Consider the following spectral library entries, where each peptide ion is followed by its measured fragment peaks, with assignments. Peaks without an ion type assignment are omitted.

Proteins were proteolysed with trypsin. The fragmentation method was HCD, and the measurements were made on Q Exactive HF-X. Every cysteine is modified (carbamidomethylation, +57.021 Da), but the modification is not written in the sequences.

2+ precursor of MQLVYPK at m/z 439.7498
101.073 34 immonium Q
101.109 25 immonium K
104.055 946 immonium M
129.104 234 y1-H2O
130.088 98 y1-NH3
136.077 153 immonium Y
147.115 227 y1
226.158 129 y2-H2O
232.115 30 a2
243.083 166 b2-NH3
244.169 999 y2
260.110 404 b2
341.224 86 internal QLV
373.195 109 b3
376.229 25 internal LVY
389.225 25 y3-H2O
407.234 411 y3
504.288 43 internal QLVY
506.304 133 y4
619.390 466 y5
730.424 206 y6-NH3
747.456 168 y6
Certainty: high

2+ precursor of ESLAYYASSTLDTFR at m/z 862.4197
120.083 79 immonium F
136.078 266 immonium Y
175.121 221 y1
199.074 176 b2-H2O
217.085 166 b2
312.159 596 b3-H2O
322.190 58 y2
330.171 321 b3
383.197 348 b4-H2O
398.177 64 internal AYY
401.209 234 b4
423.241 251 y3
536.282 75 a5
538.269 106 y4
546.264 153 b5-H2O
564.274 72 b5
651.354 99 y5
709.329 53 b6-H2O
752.404 137 y6
839.438 262 y7
926.470 644 y8
979.493 53 y9-H2O
997.507 884 y9
1142.558 49 y10-H2O
1160.574 999 y10
1323.639 596 y11
1394.674 210 y12
Certainty: fairly high